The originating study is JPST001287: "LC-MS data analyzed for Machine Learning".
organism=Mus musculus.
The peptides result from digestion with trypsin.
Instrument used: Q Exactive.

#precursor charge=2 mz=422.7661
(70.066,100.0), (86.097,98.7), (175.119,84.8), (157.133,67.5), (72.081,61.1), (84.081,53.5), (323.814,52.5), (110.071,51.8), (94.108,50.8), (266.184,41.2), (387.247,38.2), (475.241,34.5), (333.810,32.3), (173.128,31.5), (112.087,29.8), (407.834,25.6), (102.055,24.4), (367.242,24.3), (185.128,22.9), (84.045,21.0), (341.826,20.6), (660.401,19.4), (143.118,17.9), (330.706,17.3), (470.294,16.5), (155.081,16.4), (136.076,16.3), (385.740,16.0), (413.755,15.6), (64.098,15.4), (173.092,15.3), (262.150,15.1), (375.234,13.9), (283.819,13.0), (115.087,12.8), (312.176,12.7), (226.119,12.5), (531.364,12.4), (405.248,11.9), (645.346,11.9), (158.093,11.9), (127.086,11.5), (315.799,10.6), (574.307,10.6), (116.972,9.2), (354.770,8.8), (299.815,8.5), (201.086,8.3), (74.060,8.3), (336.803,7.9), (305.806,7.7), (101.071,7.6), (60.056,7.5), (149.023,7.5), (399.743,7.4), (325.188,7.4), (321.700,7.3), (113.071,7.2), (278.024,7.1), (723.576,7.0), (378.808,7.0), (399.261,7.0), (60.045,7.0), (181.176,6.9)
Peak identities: 175.119 is y1; 262.150 is y2; 375.234 is y3; 531.364 is y4; 266.184 is y4 2+; 660.401 is y5; 330.706 is y5 2+; 387.247 is y6 2+; 185.128 is b2; 470.294 is b4; 158.093 is y1-NH3; 321.700 is y5-H2O 2+; 157.133 is a2; 399.261 is int. LEK[Dimethyl]; 60.045 is S immonium; 84.045 is E-H2O immonium; 86.097 is L/I immonium; 102.055 is E immonium; 112.087 is R-NH3 immonium
Call: ALEK[Dimethyl]ISR (fairly confident)
Elemental formula: C37H69N11O11 | Monoisotopic mass: 843.5178 Da | Error: -0.2 ppm | Bonds covered: 6 of 6 | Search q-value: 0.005 | Measured neutral mass: 843.518 Da | Order not shown by the fragments: none